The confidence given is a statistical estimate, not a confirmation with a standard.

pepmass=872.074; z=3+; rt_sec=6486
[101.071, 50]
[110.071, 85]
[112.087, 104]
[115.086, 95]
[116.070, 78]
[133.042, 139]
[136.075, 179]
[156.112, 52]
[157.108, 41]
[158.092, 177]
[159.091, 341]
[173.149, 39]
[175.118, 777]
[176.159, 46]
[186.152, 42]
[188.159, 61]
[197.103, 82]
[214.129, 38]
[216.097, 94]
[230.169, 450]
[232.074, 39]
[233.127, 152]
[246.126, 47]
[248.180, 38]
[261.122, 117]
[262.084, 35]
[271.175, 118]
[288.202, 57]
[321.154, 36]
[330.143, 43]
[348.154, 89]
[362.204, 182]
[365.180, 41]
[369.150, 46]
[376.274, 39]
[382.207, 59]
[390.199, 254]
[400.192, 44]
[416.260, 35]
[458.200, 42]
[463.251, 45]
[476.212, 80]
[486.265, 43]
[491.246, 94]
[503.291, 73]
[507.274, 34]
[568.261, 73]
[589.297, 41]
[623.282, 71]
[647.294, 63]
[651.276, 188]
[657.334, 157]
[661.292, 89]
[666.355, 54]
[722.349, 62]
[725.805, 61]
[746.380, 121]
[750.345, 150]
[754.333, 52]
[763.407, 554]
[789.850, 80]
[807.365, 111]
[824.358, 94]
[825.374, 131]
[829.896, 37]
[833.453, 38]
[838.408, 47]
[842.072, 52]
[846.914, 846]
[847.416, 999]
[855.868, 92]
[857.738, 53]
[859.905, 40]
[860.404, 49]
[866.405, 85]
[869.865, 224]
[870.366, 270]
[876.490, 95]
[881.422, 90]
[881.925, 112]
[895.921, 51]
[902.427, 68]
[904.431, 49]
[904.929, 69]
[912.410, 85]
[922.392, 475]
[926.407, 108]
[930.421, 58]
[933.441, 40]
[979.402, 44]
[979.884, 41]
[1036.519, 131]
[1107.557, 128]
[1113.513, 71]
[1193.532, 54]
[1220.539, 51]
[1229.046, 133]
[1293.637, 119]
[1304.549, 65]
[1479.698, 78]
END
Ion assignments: {"175.118": "y1 +R", "288.202": "y2 +L", "416.260": "y3 +Q", "503.291": "y4 +S", "666.355": "y5 +Y", "763.407": "y6 +P", "382.207": "y6^2", "876.490": "y7 +I", "1036.519": "y8 +C[+57.0215]", "1107.557": "y9 +A", "1293.637": "y10 +W", "1479.698": "y12 +GE", "846.914": "y14^2 +GR", "904.431": "y15^2 +N[+0.9840]", "390.199": "b1 +[+229.1629]-C[+57.0215]", "491.246": "b2 +T", "651.276": "b3 +C[+57.0215]", "750.345": "b4 +V", "807.365": "b5 +G", "922.392": "b6 +N[+0.9840]", "568.261": "b8^2 +GR", "661.292": "b10^2 +GE", "754.333": "b11^2 +W", "789.850": "b12^2 +A", "869.865": "b13^2 +C[+57.0215]", "926.407": "b14^2 +I", "157.108": "y1-H2O", "158.092": "y1-NH3", "271.175": "y2-NH3", "486.265": "y4-NH3", "746.380": "y6-NH3", "838.408": "y14-NH3^2", "895.921": "y15-NH3^2", "1304.549": "b10-NH3", "362.204": "a1", "463.251": "a2", "623.282": "a3", "722.349": "a4", "866.405": "precursor-NH3^3", "214.129": "GR internal", "216.097": "SQ internal", "232.074": "AC[+57.0215] internal", "233.127": "PY-CO internal", "261.122": "PY internal", "262.084": "TC[+57.0215] internal", "330.143": "PYS-H2O internal", "348.154": "PYS internal", "400.192": "GRGE internal", "476.212": "PYSQ internal", "589.297": "PYSQL internal", "101.071": "imm(Q)", "112.087": "imm(R-NH3)", "133.042": "imm(C(cam))", "136.075": "imm(Y)", "159.091": "imm(W)", "230.169": "intact tag", "847.416": "y14^2 iso1", "870.366": "b13^2 iso1", "904.929": "y15^2 iso1"}
Candidate: [+229.1629]-C[+57.0215]TC[+57.0215]VGN[+0.9840]GRGEWAC[+57.0215]IPYSQLR, confident
Theoretical neutral mass: 2613.2089 Da
Matched intensity: 78%
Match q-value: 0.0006
Protein match: Fibronectin (Fn1, P11276)
Residues: 496-515
Species: Mus musculus
Measured neutral mass: 2613.200 Da

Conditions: The biological material was derived from Mus musculus. Sample details: material: primary lung fibroblasts; tmt channels: control, hypoosmotic, hyperosmotic, low temperature, high temperature (duplicates) mixed in one run. Peptides were produced with trypsin as the protease. Instrument: Q Exactive (fragmentation by HCD).